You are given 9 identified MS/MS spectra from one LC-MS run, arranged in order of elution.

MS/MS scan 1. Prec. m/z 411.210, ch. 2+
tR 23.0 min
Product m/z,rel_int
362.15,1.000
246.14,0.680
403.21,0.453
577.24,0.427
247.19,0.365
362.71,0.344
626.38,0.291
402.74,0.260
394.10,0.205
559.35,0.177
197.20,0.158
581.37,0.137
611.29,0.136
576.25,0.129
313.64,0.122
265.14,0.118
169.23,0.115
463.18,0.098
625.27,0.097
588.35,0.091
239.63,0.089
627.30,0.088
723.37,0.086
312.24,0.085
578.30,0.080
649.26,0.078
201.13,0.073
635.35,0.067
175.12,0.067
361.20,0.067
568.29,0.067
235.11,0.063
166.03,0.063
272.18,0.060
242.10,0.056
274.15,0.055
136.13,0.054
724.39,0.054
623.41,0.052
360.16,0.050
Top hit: VPYTDAR (confidence 99%)
What each peak is: 175.12 [y1]; 246.14 [y2]; 361.20 [y3]; 625.27 [y5]; 362.15 [y6++]; 197.20 [b2]; 360.16 [b3]; 576.25 [b5]; 169.23 [a2]; 136.13 [imm(Y)]

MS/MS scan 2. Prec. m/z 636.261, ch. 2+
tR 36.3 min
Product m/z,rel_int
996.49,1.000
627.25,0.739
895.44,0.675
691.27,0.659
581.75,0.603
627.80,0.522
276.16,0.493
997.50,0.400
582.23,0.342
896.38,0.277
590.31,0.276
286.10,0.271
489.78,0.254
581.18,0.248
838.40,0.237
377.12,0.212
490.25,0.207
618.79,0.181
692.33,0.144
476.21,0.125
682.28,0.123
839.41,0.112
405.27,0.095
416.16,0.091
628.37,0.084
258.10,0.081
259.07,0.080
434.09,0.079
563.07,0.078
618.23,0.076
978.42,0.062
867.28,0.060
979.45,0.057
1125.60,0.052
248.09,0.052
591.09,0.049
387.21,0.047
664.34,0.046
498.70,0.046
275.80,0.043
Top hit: DC(+57.02)TGFTNAEEK (confidence 99%)
What each peak is: 276.16 [y2]; 405.27 [y3]; 476.21 [y4]; 590.31 [y5]; 691.27 [y6]; 838.40 [y7]; 895.44 [y8]; 996.49 [y9]; 377.12 [b3]; 434.09 [b4]; 581.18 [b5]; 682.28 [b6]; 867.28 [b8]; 1125.60 [b10]; 387.21 [y3-H2O]; 489.78 [y9-H2O++]; 258.10 [b2-H2O]; 416.16 [b4-H2O]; 664.34 [b6-H2O]; 248.09 [a2]; 627.25 [p-H2O++]; 692.33 [y6 isotope]; 839.41 [y7 isotope]; 896.38 [y8 isotope]; 997.50 [y9 isotope]

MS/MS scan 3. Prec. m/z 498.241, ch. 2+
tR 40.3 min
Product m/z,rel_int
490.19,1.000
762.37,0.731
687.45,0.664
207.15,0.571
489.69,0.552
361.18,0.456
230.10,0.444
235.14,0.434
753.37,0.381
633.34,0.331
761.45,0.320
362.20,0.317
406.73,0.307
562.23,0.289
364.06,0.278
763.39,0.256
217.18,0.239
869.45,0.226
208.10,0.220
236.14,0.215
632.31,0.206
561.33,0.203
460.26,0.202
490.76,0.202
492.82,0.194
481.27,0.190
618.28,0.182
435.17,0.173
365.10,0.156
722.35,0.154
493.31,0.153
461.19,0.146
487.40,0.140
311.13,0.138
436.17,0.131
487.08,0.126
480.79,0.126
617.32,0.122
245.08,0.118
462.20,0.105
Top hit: SFEATVGER (confidence 99%)
What each peak is: 361.18 [y3]; 460.26 [y4]; 561.33 [y5]; 632.31 [y6]; 761.45 [y7]; 235.14 [b2]; 364.06 [b3]; 435.17 [b4]; 217.18 [b2-H2O]; 617.32 [b6-H2O]; 207.15 [a2]; 490.19 [p-NH3++]

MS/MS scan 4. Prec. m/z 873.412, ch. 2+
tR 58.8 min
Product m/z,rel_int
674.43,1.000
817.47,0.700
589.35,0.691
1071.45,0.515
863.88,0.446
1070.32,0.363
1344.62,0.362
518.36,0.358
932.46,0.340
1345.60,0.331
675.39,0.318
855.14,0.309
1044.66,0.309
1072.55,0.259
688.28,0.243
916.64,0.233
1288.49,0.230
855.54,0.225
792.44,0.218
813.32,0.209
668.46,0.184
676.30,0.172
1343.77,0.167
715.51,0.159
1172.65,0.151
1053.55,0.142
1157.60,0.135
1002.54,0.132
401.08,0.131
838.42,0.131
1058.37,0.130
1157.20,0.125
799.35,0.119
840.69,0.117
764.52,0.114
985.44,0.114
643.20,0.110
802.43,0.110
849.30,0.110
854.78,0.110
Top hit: GGSEENQQVEVATLER (confidence 90%)
What each peak is: 518.36 [y4]; 589.35 [y5]; 688.28 [y6]; 817.47 [y7]; 916.64 [y8]; 1044.66 [y9]; 1172.65 [y10]; 1058.37 [b10]; 1157.60 [b11]; 799.35 [y7-H2O]; 813.32 [b8-NH3]

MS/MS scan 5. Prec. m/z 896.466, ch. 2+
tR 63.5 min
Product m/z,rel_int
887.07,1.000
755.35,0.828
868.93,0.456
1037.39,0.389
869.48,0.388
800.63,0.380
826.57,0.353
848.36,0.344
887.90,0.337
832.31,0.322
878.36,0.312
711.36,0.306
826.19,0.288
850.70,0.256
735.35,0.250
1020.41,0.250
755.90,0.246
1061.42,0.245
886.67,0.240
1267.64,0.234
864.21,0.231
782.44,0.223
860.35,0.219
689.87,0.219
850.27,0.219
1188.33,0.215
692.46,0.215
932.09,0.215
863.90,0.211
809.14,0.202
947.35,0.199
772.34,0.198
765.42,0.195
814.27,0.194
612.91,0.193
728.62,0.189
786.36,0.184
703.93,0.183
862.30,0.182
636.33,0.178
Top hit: LNPLSEQLAAPSATHSR (confidence 90%)
What each peak is: 755.35 [y7]; 826.57 [y8]; 1267.64 [y12]; 782.44 [b7]; 1037.39 [b10]; 636.33 [b6-H2O]; 765.42 [b7-NH3]; 887.07 [p-H2O++]

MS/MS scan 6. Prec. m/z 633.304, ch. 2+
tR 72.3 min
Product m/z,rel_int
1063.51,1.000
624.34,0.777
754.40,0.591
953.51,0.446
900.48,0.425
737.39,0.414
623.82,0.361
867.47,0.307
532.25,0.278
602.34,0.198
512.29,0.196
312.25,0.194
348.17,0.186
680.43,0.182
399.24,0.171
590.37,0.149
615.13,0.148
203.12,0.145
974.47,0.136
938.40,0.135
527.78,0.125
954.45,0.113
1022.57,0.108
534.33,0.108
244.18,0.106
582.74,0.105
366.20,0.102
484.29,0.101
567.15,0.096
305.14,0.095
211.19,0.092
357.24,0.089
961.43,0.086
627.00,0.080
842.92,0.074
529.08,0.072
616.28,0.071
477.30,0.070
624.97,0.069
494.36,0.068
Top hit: TTYYFDAVGTK (confidence 99%)
What each peak is: 305.14 [y3]; 590.37 [y6]; 737.39 [y7]; 900.48 [y8]; 1063.51 [y9]; 532.25 [y9++]; 582.74 [y10++]; 203.12 [b2]; 366.20 [b3]; 529.08 [b4]; 961.43 [b8]; 348.17 [b3-H2O]; 624.34 [p-H2O++]

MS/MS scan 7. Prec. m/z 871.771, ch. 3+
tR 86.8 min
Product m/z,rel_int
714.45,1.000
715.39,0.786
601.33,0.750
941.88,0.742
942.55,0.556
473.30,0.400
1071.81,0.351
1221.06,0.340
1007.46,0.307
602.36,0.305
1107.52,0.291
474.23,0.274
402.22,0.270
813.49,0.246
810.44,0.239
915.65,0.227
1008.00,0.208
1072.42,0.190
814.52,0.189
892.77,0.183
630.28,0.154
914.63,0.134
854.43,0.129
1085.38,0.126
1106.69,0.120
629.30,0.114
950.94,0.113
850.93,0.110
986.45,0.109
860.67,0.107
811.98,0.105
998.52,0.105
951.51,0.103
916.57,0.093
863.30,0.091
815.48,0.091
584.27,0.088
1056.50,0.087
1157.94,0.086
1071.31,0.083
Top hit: ATADAAKPDENSSEAVAATVLQANIR (confidence 90%)
What each peak is: 402.22 [y3]; 473.30 [y4]; 601.33 [y5]; 714.45 [y6]; 813.49 [y7]; 914.63 [y8]; 1221.06 [y24++]; 629.30 [b7]; 630.28 [b13++]; 950.94 [b20++]; 1007.46 [b21++]; 1071.31 [b22++]; 1106.69 [b23++]; 584.27 [y5-NH3]; 1056.50 [a11 or y10]; 602.36 [y5 isotope]

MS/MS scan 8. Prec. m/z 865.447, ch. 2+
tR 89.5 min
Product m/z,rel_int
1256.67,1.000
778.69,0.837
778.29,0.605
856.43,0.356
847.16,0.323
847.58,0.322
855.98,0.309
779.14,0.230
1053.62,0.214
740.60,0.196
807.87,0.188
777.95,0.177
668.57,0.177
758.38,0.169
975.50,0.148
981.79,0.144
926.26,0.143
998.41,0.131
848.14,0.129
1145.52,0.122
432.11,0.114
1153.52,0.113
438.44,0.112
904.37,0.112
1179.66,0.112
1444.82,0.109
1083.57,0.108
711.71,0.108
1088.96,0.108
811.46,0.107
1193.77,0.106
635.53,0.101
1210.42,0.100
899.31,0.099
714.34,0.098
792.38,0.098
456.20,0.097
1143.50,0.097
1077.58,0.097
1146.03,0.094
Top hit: ATISTPIAALTEEEQR (confidence 90%)
What each peak is: 432.11 [y3]; 904.37 [y7]; 975.50 [y8]; 1256.67 [y11]; 1444.82 [y13]; 456.20 [b5-H2O]; 856.43 [p-H2O++]

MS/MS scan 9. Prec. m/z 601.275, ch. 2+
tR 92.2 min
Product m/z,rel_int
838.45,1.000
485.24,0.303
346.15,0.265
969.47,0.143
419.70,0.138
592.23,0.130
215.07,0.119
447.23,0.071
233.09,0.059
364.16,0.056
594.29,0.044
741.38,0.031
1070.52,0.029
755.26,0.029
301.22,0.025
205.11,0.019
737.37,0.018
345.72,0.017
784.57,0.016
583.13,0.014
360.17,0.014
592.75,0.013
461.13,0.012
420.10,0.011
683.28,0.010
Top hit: MTMPFFSNAR (confidence 99%)
What each peak is: 360.17 [y3]; 447.23 [y4]; 594.29 [y5]; 741.38 [y6]; 838.45 [y7]; 419.70 [y7++]; 969.47 [y8]; 485.24 [y8++]; 1070.52 [y9]; 233.09 [b2]; 364.16 [b3]; 755.26 [b6]; 215.07 [b2-H2O]; 346.15 [b3-H2O]; 737.37 [b6-H2O]; 205.11 [a2]; 592.23 [p-H2O++]

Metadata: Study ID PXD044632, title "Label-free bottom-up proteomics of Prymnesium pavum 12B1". Biological source: Prymnesium parvum. Protein cleavage by trypsin. These are CID spectra acquired on Orbitrap Fusion. Fragment masses are of low resolution, good to about 0.5 m/z.